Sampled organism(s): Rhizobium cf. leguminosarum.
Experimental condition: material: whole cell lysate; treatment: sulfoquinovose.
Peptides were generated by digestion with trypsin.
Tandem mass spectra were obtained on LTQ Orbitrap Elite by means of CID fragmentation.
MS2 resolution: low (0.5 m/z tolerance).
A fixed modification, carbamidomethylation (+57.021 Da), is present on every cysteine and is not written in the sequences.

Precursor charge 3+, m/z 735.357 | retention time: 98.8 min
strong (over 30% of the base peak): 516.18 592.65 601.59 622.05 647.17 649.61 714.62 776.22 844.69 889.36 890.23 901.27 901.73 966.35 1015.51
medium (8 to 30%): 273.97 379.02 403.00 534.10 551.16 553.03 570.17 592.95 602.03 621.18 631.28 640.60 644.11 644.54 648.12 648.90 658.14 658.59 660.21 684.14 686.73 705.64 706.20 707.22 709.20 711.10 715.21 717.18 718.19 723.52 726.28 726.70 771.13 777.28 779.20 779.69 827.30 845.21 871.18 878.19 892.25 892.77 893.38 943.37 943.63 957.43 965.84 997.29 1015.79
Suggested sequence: CEKPENLDDTILEMIEVR
Estimated confidence: 70%
Runners-up: CEKPDQLDDTILEMIEVR (25%)
The evidence is split between these peptides.
Precursor neutral mass: 2203.049 Da
Assignments, taking the likeliest candidate:
mz,ion
273.97,y2
403.00,y3
516.18,y4
551.16,b9(2+)
592.65,b10-H2O(2+)
601.59,b10(2+)
644.11,b5
647.17,y5
648.12,y5 iso1
714.62,b12(2+)
776.22,y6
777.28,y6 iso1
779.20,b13(2+)
844.69,b14(2+)
871.18,b7
889.36,y7
890.23,y7 iso1
901.27,b15(2+)
966.35,b16(2+)
1015.51,b17(2+)